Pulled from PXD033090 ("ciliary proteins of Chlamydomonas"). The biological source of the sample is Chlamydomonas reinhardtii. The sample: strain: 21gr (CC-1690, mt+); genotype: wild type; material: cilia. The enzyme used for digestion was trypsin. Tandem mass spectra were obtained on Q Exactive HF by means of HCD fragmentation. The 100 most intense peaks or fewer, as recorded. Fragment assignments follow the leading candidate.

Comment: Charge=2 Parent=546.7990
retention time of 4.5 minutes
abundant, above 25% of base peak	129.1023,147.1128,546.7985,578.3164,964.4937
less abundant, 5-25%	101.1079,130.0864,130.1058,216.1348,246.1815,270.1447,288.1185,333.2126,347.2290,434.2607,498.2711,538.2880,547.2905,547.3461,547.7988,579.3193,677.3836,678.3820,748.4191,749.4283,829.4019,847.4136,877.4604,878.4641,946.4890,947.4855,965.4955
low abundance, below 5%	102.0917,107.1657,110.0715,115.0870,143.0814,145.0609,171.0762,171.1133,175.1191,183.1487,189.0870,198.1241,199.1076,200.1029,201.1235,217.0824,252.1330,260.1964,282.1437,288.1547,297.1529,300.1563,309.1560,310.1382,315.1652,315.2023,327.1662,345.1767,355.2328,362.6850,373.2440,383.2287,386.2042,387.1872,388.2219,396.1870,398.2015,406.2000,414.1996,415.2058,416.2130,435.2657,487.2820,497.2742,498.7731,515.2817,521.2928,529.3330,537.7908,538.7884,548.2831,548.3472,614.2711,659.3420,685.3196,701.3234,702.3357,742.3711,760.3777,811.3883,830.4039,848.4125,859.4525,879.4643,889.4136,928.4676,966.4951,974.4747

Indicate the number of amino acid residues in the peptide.
A total of 11 residues.

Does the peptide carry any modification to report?
No, nothing to report.

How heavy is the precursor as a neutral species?
First m/z − 1.00728, then × 2: 1091.583 Da.

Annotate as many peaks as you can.
y1 +K 147.1128, y2 +V 246.1815, y3 +S 333.2126, y4 +T 434.2607, y5 +S 521.2928, y6 +G 578.3164, y7 +V 677.3836, y8 +A 748.4191, y9 +E 877.4604, y10 +S 964.4937, b2 +KS 216.1348, b3 +E 345.1767, b5 +AV 515.2817, b7 +GS 659.3420, b8 +T 760.3777, b9 +S 847.4136, b10 +V 946.4890, y1-H2O 129.1023, y1-NH3 130.0864, y3-H2O 315.2023, y9-H2O 859.4525, b2-H2O 198.1241, b2-NH3 199.1076, b3-H2O 327.1662, b4-H2O 398.2015, b5-H2O 497.2742, b8-H2O 742.3711, b9-H2O 829.4019, b9-H2O++ 415.2058, b10-H2O 928.4676, a1 101.1079, p-H2O++ 537.7908, p-NH3++ 538.2880, p++ 546.7985, internal GS 145.0609, internal ST-H2O 171.0762, internal AV 171.1133, internal ST 189.0870, internal SE 217.0824, internal TSV-H2O 270.1447, internal EAV-H2O 282.1437, internal SEA 288.1185, internal TSV 288.1547, internal EAV 300.1563, internal AVGS 315.1652, internal SEAV 387.1872, y1-H2O isotope 130.1058, y4 isotope 435.2657, p-NH3++ isotope 538.7884, y6 isotope 579.3193, y7 isotope 678.3820, y8 isotope 749.4283, b9-H2O isotope 830.4039, b9 isotope 848.4125, y9 isotope 878.4641, y9 2nd isotope 879.4643, b10 isotope 947.4855, y10 isotope 965.4955, y10 2nd isotope 966.4951

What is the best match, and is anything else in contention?
KSEAVGSTSVK
Conf.: 99%